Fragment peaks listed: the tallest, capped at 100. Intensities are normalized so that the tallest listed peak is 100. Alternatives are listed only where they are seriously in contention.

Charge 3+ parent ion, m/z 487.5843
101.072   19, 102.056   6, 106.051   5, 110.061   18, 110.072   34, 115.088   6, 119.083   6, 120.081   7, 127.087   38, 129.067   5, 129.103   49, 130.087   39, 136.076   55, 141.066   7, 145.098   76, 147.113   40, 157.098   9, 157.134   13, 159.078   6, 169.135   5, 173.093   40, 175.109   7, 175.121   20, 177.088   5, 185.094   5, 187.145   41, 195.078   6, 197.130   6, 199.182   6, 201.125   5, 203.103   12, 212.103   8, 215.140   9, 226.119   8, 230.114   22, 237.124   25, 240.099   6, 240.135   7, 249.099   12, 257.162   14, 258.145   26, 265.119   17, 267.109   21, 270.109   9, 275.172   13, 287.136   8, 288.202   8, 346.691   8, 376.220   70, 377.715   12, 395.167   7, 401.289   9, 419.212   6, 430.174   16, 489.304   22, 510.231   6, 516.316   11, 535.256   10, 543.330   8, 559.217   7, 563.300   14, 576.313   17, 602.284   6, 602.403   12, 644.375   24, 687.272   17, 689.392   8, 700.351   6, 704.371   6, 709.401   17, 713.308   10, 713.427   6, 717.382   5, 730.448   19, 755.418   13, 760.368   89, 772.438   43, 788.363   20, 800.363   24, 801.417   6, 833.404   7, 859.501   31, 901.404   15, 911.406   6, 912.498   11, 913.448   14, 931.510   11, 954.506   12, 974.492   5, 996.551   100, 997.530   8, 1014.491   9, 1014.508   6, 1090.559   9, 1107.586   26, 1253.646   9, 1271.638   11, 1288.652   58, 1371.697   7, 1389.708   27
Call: ATYEHEQLITQK, almost certain
Formula: C64H101N17O22
Share of listed intensity explained: 55%
Bonds covered: 9 of 11
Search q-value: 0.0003
What each peak is: 101.07: Q immonium | 102.06: E immonium | 110.07: H immonium | 129.10: y1-18 | 130.09: y1-17 | 136.08: Y immonium | 145.10: a2 | 147.11: y1 | 173.09: b2 | 187.15: internal IT-28 | 197.13: internal IT-18 | 212.10: internal TQ-18 | 215.14: internal IT | 230.11: internal TQ | 237.12: internal TY-28 | 249.10: internal EH-18 | 257.16: y2-18 | 258.15: y2-17 | 265.12: internal TY | 267.11: internal EH | 275.17: y2 | 376.22: y3 | 395.17: internal HEQ | 430.17: internal YEH | 489.30: y4 | 559.22: internal YEHE | 563.30: y9^2 | 713.43: y6-17 | 730.45: y6 | 996.55: y8 | 1107.59: y9-18 | 1271.64: y10-17 | 1288.65: y10 | 1371.70: y11-18 | 1389.71: y11

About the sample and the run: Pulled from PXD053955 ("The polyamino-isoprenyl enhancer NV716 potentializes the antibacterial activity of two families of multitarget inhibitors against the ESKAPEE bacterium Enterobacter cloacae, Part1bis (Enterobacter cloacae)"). Source species: Enterobacter cloacae. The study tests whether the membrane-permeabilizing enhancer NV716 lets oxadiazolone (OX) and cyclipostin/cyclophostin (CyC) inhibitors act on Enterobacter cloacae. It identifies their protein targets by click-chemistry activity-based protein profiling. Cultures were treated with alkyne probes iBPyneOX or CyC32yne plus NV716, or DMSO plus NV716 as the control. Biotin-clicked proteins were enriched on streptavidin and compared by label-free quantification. The sample: strain: ATCC 23355; material: cell lysate; extract: streptavidin enrichment of click-labelled proteins. Enzymatic digestion was performed using trypsin. Mass spectrometer used: Q Exactive Plus. The software merged each recognised isotope cluster into one peak at charge 1.